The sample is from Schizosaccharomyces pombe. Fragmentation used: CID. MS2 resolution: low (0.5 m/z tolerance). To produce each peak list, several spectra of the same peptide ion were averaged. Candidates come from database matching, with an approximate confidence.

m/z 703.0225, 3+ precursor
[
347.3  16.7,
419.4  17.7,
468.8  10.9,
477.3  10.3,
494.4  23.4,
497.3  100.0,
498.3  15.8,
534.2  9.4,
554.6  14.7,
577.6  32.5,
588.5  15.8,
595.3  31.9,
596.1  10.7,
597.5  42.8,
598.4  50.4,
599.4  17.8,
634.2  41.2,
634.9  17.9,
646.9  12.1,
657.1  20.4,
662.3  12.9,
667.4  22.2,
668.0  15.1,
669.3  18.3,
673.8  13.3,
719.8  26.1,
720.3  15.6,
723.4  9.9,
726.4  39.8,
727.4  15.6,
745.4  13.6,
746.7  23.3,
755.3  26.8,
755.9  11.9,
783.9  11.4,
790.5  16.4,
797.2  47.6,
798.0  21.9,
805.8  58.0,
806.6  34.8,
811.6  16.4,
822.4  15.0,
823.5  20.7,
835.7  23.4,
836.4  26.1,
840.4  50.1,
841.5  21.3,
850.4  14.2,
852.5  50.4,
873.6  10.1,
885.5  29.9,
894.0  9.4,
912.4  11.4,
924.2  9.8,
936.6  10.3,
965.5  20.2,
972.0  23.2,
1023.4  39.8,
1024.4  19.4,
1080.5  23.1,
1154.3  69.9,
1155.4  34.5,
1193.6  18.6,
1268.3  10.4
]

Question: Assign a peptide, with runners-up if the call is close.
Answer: YGVVENDFVMLNGATPGPVK - 99%

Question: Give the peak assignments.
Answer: y5 497.3, b15 2+ 805.8, y6 598.4, y9 840.4, b11 2+ 634.2, y8 726.4, b9 1023.4, b10 2+ 577.6, b14 2+ 755.3, b13 2+ 719.8, y9 iso1 841.5, b9 iso1 1024.4, y7 669.3, y6 iso1 599.4, y5 iso1 498.3, y8 iso1 727.4, y9-H2O 822.4, b6 662.3, y10 2+ 477.3, y14 2+ 723.4

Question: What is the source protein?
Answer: Large ribosomal subunit protein uL3A (rpl301, P40372), residues 314 to 333; it is shared, with other genes numbering 1.

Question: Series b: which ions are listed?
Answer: b6, b9, b10, b11, b13, b14 and b15.

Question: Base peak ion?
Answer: That peak, m/z 497.3, is y5: the last 5 residues (PGPVK), charge 1+.

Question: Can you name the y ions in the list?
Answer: y5, y6, y7, y8, y9, y10 and y14.